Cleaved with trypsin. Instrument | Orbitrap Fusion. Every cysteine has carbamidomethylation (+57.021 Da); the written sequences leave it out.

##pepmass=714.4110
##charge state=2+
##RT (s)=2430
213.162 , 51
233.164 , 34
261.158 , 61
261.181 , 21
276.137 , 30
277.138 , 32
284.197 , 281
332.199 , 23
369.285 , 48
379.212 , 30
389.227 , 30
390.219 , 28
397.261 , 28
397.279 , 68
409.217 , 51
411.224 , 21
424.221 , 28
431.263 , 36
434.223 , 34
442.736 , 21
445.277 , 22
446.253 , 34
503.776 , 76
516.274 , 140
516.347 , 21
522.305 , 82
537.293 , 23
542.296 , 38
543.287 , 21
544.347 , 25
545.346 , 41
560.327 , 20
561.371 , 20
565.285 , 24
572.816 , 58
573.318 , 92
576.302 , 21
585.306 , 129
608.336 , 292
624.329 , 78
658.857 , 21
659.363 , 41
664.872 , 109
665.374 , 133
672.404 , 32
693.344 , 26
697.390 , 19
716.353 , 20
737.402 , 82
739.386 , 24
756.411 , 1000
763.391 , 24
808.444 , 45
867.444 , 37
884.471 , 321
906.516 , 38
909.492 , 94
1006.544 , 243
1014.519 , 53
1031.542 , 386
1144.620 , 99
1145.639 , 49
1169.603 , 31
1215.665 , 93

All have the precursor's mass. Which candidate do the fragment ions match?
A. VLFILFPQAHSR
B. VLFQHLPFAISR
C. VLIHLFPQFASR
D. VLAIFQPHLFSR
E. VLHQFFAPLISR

Best fit: D

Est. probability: 0.99
Assignments: 409.217: y3, 522.305: y4, 659.363: y5, 756.411: y6, 884.471: y7, 442.736: y7²⁺, 1031.542: y8, 516.274: y8²⁺, 1144.620: y9, 572.816: y9²⁺, 1215.665: y10, 608.336: y10²⁺, 664.872: y11²⁺, 213.162: b2, 284.197: b3, 397.279: b4, 544.347: b5, 672.404: b6, 906.516: b8, 739.386: y6-NH3, 867.444: y7-NH3, 434.223: y7-NH3²⁺, 1014.519: y8-NH3, 369.285: a4, 233.164: IF-CO internal, 261.158: IF internal, 445.277: LAIF internal, 665.374: y11²⁺ M+1